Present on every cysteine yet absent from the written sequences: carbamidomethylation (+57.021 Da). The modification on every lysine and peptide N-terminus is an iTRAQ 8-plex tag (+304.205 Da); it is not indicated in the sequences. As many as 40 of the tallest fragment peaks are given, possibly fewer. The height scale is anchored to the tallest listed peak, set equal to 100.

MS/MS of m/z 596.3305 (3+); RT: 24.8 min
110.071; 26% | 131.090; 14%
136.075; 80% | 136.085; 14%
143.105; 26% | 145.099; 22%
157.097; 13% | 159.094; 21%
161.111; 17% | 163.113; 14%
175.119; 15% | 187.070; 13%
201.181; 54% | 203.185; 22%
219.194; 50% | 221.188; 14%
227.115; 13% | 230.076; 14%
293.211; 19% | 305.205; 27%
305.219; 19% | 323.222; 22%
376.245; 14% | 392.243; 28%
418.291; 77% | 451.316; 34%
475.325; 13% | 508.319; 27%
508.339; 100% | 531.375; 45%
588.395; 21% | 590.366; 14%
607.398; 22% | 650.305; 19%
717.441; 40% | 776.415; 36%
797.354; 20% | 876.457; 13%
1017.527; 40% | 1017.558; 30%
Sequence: LIGEANDYVGK - 99%
Modified residues: only the fixed ones | Calculated monoisotopic mass: 1786.0086 Da | Explained intensity: 47% | Backbone bonds with an ion: 8 of 10
Matched peaks: 451.316 (y1), 508.339 (y2), 607.398 (y3), 418.291 (b1), 531.375 (b2), 588.395 (b3), 717.441 (b4), 1017.558 (b7), 590.366 (y3-NH3), 157.097 (VG internal), 187.070 (GE internal), 230.076 (ND internal), 136.075 (immonium Y), 305.205 (whole tag)

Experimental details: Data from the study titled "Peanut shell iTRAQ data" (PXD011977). The analysed material came from Arachis hypogaea. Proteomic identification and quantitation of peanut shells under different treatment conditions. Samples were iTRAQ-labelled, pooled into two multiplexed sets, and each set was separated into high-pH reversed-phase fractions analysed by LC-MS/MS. Recorded for this sample: run type: fraction series; material: shell; extract: high-pH reversed-phase peptide fraction; itraq channels: mixed treatment conditions. Cleavage enzyme: trypsin. Spectra from TripleTOF 5600.